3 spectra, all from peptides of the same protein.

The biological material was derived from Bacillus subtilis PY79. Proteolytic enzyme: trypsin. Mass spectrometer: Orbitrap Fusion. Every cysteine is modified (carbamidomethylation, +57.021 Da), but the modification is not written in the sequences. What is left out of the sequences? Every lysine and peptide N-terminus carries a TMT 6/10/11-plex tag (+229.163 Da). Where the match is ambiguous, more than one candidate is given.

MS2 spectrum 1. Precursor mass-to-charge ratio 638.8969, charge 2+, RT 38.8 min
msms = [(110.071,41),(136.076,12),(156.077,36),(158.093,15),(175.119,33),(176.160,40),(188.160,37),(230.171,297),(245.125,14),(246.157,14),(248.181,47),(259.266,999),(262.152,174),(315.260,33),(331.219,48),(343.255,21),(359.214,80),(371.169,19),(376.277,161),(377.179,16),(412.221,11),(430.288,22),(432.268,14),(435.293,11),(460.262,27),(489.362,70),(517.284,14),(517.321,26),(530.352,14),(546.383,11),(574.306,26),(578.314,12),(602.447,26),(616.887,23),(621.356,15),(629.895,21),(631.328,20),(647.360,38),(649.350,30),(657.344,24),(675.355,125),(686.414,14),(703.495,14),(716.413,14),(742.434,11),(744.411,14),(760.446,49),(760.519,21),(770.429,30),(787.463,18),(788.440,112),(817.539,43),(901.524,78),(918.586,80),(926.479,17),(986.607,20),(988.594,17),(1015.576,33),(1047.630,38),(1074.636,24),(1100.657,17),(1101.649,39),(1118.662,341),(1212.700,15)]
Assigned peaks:
* 376.277 = y1
* 489.362 = y2
* 602.447 = y3
* 703.495 = y4
* 760.519 = y5
* 817.539 = y6
* 918.586 = y7
* 359.214 = b1
* 460.262 = b2
* 517.284 = b3
* 574.306 = b4
* 675.355 = b5
* 788.440 = b6
* 901.524 = b7
* 657.344 = b5-H2O
* 770.429 = b6-H2O
* 331.219 = a1
* 432.268 = a2
* 647.360 = a5
* 760.446 = a6
* 629.895 = parent-H2O^2+
* 230.171 = cleaved tag
Putative IDs: {"ETGGTIIK": "99%"}

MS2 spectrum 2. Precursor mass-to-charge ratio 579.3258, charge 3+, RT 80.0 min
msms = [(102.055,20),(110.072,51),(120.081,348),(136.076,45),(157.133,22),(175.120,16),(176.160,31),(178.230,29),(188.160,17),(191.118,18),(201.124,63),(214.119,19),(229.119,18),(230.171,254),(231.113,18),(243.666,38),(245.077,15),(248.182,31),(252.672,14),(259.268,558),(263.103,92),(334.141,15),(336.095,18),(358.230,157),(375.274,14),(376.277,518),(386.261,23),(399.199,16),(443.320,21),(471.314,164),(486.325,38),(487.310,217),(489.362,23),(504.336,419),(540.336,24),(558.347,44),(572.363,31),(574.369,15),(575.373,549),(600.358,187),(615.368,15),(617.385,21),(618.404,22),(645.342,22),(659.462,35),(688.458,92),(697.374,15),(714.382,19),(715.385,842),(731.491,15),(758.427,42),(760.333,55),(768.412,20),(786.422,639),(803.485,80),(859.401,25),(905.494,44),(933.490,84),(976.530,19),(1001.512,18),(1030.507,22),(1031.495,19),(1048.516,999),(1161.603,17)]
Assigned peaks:
* 376.277 = y1
* 504.336 = y2
* 252.672 = y2^2+
* 575.373 = y3
* 688.458 = y4
* 803.485 = y5
* 358.230 = b1
* 471.314 = b2
* 600.358 = b3
* 715.385 = b4
* 786.422 = b5
* 933.490 = b6
* 1048.516 = b7
* 1161.603 = b8
* 486.325 = y2-H2O
* 487.310 = y2-NH3
* 558.347 = y3-NH3
* 697.374 = b4-H2O
* 768.412 = b5-H2O
* 1030.507 = b7-H2O
* 1031.495 = b7-NH3
* 443.320 = a2
* 572.363 = a3
* 758.427 = a5
* 905.494 = a6
* 201.124 = int. DI-CO
* 229.119 = int. DI
* 245.077 = int. ED
* 263.103 = int. FD
* 334.141 = int. DAF
* 102.055 = E immonium
* 120.081 = F immonium
* 230.171 = cleaved tag
Putative IDs: {"QLEDAFDIAQK": "99%"}

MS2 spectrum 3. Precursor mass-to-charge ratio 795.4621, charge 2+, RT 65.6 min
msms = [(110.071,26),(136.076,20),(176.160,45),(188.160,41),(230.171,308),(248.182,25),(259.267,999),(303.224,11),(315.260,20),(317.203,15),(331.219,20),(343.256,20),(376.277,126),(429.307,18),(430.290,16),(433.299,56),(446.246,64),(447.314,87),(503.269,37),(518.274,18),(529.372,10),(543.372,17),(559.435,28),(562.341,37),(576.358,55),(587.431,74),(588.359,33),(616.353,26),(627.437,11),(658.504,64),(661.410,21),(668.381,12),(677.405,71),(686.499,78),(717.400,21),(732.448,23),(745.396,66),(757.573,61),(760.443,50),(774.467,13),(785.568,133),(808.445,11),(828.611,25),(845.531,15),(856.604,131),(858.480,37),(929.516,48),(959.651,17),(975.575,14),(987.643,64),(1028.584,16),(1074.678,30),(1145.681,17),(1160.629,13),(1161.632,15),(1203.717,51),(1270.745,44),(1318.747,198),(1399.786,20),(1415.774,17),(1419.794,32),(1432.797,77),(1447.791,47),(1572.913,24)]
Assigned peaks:
* 376.277 = y1
* 433.299 = y2
* 562.341 = y3
* 661.410 = y4
* 732.448 = y5
* 845.531 = y6
* 331.219 = b1
* 446.246 = b2
* 503.269 = b3
* 616.353 = b4
* 745.396 = b5
* 858.480 = b6
* 929.516 = b7
* 1028.584 = b8
* 303.224 = a1
* 588.359 = a4
* 717.400 = a5
* 230.171 = cleaved tag
Putative IDs: {"TDGIELAVEGK": "99%"}

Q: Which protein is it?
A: Putative aldehyde dehydrogenase AldY (aldY, P94358).

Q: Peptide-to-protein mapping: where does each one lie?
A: QLEDAFDIAQK (45-55), ETGGTIIK (93-100), TDGIELAVEGK (347-357).

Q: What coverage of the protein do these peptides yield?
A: 6% of the protein: 30 of 485 residues.